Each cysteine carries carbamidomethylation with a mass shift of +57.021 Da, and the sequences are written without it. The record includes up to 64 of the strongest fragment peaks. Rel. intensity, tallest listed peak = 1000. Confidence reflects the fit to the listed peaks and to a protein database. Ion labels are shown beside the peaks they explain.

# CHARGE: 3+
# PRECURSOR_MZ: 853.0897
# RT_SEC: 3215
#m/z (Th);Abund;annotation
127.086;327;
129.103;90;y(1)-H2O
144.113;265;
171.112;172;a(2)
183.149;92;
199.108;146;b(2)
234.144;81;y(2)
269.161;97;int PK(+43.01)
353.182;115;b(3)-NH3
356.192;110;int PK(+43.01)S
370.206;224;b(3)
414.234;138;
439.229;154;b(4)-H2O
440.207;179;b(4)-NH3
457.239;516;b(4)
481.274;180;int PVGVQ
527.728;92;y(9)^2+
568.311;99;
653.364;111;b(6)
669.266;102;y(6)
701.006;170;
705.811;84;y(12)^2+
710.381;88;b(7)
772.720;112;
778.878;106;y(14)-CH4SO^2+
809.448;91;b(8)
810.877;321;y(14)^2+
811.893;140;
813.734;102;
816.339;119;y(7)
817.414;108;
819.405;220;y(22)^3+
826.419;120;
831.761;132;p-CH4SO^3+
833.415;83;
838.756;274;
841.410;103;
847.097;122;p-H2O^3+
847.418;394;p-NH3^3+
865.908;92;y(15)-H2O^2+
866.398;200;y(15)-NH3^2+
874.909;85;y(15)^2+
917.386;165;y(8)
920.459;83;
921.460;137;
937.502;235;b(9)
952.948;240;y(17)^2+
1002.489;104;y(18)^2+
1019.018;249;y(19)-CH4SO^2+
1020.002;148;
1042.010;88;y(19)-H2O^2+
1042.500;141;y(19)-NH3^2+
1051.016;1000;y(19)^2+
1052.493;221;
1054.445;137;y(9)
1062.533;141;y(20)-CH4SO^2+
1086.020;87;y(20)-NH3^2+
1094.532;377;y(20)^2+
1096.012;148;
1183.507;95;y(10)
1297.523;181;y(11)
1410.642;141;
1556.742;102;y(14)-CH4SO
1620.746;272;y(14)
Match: TPK(+43.01)SPVGVQPILNEHTFCAGM(+15.99)SK, 0.80 or (+43.01)-TPKSPVGVQPILNEHTFCAGM(+15.99)SK, 0.10
Species: Homo sapiens

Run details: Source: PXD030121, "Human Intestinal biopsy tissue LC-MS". Organism(s): Homo sapiens. Proteomic analysis of colon biopsy tissue from ulcerative colitis patients, comparing responders and non-responders to infliximab, and severe versus mild disease without infliximab history. The aim is to identify candidate drug targets and predictors of non-response to infliximab. Experimental condition: material: colon biopsy tissue; clinical group: severe ulcerative colitis; treatment: none (no infliximab history). Proteins were digested with trypsin. Measured on Orbitrap Exploris 480 (HCD).